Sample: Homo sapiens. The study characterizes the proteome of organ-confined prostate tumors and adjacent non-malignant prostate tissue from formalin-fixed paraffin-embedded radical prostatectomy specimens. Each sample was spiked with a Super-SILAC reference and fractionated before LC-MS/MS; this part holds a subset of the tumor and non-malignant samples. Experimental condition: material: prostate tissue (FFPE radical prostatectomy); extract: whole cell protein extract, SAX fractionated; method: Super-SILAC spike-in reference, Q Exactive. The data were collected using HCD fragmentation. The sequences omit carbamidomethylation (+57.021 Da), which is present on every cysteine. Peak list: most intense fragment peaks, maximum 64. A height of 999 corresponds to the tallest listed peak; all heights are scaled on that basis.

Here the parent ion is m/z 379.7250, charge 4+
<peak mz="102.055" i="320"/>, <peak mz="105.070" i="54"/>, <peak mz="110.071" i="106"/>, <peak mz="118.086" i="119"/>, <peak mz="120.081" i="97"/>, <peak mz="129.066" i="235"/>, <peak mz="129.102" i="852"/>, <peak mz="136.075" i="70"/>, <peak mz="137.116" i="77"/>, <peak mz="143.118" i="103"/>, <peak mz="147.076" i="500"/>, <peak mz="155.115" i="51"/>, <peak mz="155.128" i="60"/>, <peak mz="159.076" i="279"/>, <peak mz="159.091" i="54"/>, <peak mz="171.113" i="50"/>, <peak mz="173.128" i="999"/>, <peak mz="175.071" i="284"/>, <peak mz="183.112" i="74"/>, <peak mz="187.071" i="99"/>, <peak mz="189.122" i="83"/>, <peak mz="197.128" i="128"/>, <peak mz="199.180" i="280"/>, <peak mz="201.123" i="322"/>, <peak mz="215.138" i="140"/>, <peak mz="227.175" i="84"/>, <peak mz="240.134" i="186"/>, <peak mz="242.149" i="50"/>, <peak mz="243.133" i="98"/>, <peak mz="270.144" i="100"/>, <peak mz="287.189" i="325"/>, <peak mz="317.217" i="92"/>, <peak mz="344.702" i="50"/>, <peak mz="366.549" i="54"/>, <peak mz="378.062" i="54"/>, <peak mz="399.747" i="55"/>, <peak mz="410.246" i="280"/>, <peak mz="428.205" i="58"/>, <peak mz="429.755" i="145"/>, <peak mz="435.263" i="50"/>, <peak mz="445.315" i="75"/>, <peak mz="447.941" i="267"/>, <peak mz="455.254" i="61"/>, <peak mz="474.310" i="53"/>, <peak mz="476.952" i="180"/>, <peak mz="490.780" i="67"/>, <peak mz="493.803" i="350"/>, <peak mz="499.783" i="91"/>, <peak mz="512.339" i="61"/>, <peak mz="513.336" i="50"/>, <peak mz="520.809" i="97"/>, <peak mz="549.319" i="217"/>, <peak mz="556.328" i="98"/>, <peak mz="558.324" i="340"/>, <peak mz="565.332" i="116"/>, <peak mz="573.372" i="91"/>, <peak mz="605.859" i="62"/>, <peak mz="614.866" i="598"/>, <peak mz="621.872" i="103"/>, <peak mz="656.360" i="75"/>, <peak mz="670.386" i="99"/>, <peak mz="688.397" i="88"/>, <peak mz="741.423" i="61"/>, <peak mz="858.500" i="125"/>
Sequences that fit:
#1 SSLLEKGLDGAKKAV, 0.99
Formula: C66H118N18O22; Calculated mass: 1514.8668 Da; Cleavages seen: 12 of 14; Protein: Dermcidin (DCD, P81605); Position in protein: 63-77; Species: Homo sapiens
Marked peaks:
mz,ion
173.128,int SL-28
614.866,y12^2
147.076,a2
493.803,y10^2
558.324,y11^2
287.189,y6^2
201.123,int SL
102.055,immonium E
175.071,b2
410.246,y12^3
199.180,int LL-28
447.941,y13^3
129.066,int GA
549.319,y11-18^2
476.952,y14^3
429.755,y9^2
215.138,int LE-28
858.500,y9
118.086,y1
270.144,b3-18
670.386,y7-18
243.133,int LE
317.217,y3
573.372,y6
688.397,y7
227.175,int LL
189.122,y2
445.315,y4
183.112,int SL-18
605.859,y12-18^2
344.702,y7^2
171.113,y2-18